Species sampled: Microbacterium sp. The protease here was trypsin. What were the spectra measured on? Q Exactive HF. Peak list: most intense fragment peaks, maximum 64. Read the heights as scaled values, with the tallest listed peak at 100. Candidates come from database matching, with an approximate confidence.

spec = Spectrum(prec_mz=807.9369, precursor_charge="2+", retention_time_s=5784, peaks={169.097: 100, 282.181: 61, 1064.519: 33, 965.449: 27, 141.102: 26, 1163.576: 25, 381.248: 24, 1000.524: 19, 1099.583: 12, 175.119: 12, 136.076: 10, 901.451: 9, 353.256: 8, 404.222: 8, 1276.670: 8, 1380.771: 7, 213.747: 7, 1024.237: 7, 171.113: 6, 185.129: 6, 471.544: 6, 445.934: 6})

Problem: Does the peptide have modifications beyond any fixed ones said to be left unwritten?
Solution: Yes - oxidation on M9.

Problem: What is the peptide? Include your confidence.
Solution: {"AVPAIVVDM(ox)LWSAAR": "near certain"}

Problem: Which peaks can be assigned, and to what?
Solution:
282.181 → PAI internal
1064.519 → y9
965.449 → y8
1163.576 → y10
381.248 → VPAI internal
1000.524 → y9-CH4SO
1099.583 → y10-CH4SO
175.119 → y1
901.451 → y8-CH4SO
404.222 → y4
1276.670 → y11
171.113 → b2

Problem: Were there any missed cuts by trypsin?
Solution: Missed sites: 0.

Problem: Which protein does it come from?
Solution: Flagellar biosynthesis protein (F6W70_08915, A0AAD4A0D7, Microbacterium maritypicum), residues 39 to 53; number of other genes with the same peptide: 2.

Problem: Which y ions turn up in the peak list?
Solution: y1, y4, y8, y9, y10 and y11.

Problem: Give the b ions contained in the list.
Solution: b2.